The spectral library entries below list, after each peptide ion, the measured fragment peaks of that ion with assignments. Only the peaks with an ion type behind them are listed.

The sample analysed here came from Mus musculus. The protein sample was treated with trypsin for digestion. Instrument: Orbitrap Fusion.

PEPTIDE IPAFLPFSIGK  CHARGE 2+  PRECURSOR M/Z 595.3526
120.081	12	imm F
129.102	7	y_1-H2O
141.102	24	int(PA-CO)
169.097	45	int(PA)
183.149	14	a_2
204.134	18	y_2
211.144	17	b_2
235.107	7	int(FS)
282.180	6	b_3
314.149	6	int(PFS-H2O)
316.165	48	int(PAF)
317.219	7	y_3
332.160	9	int(PFS)
401.255	19	a_4
404.250	15	y_4
429.251	28	b_4
445.245	6	int(LPFS)
538.810	18	y_10++
630.364	9	y_6-H2O
648.372	100	y_6
761.457	28	y_7
908.522	36	y_8
962.524	5	y_9-NH3
979.558	34	y_9
980.560	40	y_9 13C
1076.606	5	y_10
Probability correct: 99%